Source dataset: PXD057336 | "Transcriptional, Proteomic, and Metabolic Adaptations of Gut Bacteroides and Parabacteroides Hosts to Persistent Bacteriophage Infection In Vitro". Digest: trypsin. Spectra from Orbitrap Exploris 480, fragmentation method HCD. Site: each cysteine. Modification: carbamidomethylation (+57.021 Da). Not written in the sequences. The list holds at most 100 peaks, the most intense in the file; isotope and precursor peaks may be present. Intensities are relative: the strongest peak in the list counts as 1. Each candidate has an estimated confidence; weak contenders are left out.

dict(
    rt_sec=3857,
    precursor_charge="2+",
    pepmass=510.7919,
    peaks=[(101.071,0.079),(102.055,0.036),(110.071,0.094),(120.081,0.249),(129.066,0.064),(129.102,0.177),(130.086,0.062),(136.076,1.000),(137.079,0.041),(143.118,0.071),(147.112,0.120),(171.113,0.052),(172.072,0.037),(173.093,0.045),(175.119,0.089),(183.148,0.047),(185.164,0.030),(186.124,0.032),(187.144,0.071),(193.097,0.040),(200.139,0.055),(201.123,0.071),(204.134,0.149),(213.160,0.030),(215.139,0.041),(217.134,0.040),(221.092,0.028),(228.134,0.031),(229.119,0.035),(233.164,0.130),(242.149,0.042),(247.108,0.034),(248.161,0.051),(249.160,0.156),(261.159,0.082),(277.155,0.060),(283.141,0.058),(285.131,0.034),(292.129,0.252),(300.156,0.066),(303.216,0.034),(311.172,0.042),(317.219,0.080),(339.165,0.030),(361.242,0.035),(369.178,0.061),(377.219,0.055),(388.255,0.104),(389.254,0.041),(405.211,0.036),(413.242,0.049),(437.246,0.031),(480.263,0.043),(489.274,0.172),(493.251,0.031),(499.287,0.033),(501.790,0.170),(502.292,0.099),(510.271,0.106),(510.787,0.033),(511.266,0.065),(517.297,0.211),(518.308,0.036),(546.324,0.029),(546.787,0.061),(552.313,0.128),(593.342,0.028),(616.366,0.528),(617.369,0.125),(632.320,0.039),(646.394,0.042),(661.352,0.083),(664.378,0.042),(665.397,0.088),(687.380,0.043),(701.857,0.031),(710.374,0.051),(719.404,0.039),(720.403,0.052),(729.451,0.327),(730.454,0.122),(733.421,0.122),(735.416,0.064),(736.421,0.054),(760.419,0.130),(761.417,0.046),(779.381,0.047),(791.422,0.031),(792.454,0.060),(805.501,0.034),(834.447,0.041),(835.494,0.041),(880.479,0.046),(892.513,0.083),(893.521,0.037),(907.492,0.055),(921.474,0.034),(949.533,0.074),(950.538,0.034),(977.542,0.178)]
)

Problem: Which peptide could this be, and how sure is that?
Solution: AGYLVEALGK, 0.99

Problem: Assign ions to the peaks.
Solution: 101.07 a_2; 102.06 E immonium; 129.07 b_2; 129.10 y_1-H2O; 130.09 y_1-NH3; 136.08 Y immonium; 137.08 Y immonium 13C; 143.12 internal LG-CO; 147.11 y_1; 171.11 internal LG; 185.16 internal LV-CO; 186.12 y_2-H2O; 193.10 internal GY-CO; 201.12 internal VE-CO; 204.13 y_2; 213.16 internal LV; 221.09 internal GY; 229.12 internal VE; 242.15 internal ALG; 249.16 internal YL-CO; 277.16 internal YL; 292.13 b_3; 300.16 internal VEA; 317.22 y_3; 377.22 a_4; 388.26 y_4; 405.21 b_4; 413.24 internal LVEA; 499.29 y_5-H2O; 510.79 parent++; 517.30 y_5; 616.37 y_6; 617.37 y_6 13C; 729.45 y_7; 730.45 y_7 13C; 892.51 y_8; 893.52 y_8 13C; 949.53 y_9; 950.54 y_9 13C

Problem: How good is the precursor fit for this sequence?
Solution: Theoretical m/z 510.7898; mass error +4.0 ppm.

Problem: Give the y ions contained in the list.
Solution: y1, y2, y3, y4, y5, y6, y7, y8 and y9.

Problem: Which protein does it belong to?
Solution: Oxidative stress defense protein (BILFYP9_01736, A0A6N2TY50, Bacteroides intestinalis), residues 170 to 179; it is shared, with other genes numbering 3.